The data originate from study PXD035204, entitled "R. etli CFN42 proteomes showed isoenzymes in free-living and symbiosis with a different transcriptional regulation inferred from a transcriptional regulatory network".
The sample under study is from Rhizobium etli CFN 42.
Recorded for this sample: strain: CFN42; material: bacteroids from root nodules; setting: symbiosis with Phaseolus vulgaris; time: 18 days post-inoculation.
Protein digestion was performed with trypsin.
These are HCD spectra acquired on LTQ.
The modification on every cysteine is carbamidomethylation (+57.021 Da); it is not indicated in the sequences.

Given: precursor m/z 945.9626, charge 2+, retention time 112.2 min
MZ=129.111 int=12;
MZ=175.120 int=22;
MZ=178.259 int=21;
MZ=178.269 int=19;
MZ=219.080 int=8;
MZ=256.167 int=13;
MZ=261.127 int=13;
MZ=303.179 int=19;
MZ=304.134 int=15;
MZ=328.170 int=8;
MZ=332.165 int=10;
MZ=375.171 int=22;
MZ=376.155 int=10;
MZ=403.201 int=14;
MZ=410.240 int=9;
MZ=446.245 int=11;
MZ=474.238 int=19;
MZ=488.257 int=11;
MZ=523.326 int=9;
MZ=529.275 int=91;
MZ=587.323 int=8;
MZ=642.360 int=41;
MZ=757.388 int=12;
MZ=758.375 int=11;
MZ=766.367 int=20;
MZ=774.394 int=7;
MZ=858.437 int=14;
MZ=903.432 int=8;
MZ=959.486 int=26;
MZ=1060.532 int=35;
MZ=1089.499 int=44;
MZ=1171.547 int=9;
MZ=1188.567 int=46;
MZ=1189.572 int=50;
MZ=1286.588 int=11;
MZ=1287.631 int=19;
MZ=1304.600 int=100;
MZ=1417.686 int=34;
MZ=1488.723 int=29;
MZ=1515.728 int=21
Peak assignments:
| m/z | ion |
|---|---|
| 175.120 | y1 |
| 219.080 | int(M(+15.99)A) |
| 256.167 | b3 |
| 303.179 | y2 |
| 304.134 | int(GVM(+15.99)) |
| 332.165 | int(M(+15.99)AI) |
| 375.171 | int(GVM(+15.99)A) |
| 403.201 | b4 |
| 410.240 | b5-CH4SO |
| 446.245 | a5 |
| 474.238 | b5 |
| 523.326 | b6-CH4SO |
| 529.275 | y4 |
| 587.323 | b6 |
| 642.360 | y5 |
| 757.388 | y6 |
| 858.437 | y7 |
| 959.486 | y8 |
| 1060.532 | y9 |
| 1189.572 | y10 |
| 1286.588 | y11-H2O |
| 1304.600 | y11 |
| 1417.686 | y12 |
| 1488.723 | y13 |
Best candidate: VGVM(+15.99)AIDETTTDIPEQR
Assignment confidence: near certain
Competing matches: none close
Mods: oxidation on M4
Calculated monoisotopic mass: 1889.9041 Da
Precursor mass error: +3.5 ppm
Backbone bonds with an ion: 13 of 16
Species: Rhizobium etli
Probable second peptide in the scan: M(+15.99)LDPMVVGEEHYEVAR (2+, m/z 945.94): b2 261.127, b3 376.155, y6 774.394, y7 903.432, y9 1089.499, y10 1188.567, y11 1287.631, y13 1515.728